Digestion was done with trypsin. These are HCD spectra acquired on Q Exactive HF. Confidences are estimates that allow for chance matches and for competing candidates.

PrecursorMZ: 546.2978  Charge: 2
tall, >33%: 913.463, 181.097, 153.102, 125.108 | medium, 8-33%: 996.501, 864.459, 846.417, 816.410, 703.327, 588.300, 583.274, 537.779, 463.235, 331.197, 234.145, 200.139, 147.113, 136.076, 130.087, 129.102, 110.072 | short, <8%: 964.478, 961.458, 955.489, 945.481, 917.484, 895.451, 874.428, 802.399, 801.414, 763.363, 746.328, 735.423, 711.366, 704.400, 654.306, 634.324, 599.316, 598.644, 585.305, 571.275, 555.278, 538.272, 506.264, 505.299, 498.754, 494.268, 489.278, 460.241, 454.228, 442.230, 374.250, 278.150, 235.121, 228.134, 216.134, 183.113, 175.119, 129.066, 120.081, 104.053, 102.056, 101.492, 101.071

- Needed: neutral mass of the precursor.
  Mass (neutral) 1090.581 Da, computed as (m/z − 1.00728) × 2.

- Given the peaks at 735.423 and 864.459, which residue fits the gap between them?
  It works out to 129.036, which fits glutamate (E) (residue mass 129.043).

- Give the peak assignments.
  - 147.113: y1 +K
- 735.423: y6
- 864.459: y7 +E
- 489.278: y8^2+ +L
- 228.134: b2 +NL
- 846.417: b7
- 945.481: b8 +V
- 129.102: y1-H2O
- 130.087: y1-NH3
- 200.139: a2
- 917.484: a8
- 537.779: prec-NH3^2+
- 102.056: imm(E)
- 120.081: imm(F)

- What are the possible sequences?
  1. NLEGREFVK, 0.99

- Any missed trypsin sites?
  Missed cleavage count: 1; located after R5.